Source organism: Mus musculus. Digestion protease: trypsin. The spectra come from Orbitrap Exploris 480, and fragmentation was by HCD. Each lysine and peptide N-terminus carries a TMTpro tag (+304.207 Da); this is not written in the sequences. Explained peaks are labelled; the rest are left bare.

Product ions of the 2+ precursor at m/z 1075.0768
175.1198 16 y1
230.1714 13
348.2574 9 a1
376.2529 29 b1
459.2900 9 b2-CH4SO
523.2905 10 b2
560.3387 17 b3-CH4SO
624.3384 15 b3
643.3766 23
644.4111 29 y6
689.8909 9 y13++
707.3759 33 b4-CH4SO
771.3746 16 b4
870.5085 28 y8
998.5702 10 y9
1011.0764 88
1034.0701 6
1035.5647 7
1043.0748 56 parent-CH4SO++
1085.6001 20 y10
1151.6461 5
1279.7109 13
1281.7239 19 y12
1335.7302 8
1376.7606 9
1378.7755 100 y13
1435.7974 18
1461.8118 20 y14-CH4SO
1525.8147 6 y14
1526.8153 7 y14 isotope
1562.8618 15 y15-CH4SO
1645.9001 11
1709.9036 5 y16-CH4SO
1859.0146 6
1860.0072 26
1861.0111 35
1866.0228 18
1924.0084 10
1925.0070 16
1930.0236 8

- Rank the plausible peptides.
  AM(ox)TM(ox)PPVSQPEGSIVLR [firm, 99%]

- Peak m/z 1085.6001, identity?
  You are looking at y10 at m/z 1085.6001, which corresponds to the last 10 residues (SQPEGSIVLR), charge 1+.

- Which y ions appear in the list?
  y1, y6, y8, y9, y10, y12, y13 and y14.

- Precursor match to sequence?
  theoretical_mz=1075.0695; error=+6.8 ppm.